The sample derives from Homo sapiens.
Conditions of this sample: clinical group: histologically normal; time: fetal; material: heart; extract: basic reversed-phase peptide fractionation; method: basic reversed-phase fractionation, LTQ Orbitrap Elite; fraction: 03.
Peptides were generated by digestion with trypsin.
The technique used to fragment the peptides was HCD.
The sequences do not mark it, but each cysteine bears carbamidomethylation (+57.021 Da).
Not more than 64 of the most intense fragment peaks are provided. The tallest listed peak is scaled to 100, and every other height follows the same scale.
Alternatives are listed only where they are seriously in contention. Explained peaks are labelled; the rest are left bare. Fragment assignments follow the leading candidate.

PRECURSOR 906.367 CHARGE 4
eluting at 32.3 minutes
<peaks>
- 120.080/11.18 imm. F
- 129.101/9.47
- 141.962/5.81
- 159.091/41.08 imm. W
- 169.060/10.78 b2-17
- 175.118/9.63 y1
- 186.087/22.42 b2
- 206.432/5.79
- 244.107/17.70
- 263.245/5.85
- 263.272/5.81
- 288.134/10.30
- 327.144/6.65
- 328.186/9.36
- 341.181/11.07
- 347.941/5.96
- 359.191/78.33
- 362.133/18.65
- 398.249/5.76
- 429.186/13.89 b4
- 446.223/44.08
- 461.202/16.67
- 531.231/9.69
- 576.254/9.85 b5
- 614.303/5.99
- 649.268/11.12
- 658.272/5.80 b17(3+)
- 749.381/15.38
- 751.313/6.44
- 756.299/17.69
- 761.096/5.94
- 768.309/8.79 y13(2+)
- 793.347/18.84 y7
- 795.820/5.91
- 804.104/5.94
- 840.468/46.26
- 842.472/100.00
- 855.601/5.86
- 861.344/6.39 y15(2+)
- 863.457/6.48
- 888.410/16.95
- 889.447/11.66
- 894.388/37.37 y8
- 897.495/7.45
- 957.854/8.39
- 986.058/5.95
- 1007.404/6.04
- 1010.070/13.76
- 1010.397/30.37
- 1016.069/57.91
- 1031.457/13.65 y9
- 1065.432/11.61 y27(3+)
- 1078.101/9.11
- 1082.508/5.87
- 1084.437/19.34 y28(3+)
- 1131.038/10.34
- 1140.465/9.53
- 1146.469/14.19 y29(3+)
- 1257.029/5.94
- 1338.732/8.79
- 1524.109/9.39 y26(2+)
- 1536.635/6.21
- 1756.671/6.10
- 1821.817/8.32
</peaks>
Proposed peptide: GQWGFPSCRPCVCN(+0.98)GHADECNTHTGACLGCR [55%]; alternatively GQWGFPSCRPCVCNGHADECNTHTGACLGCR isolated at M+1 [30%]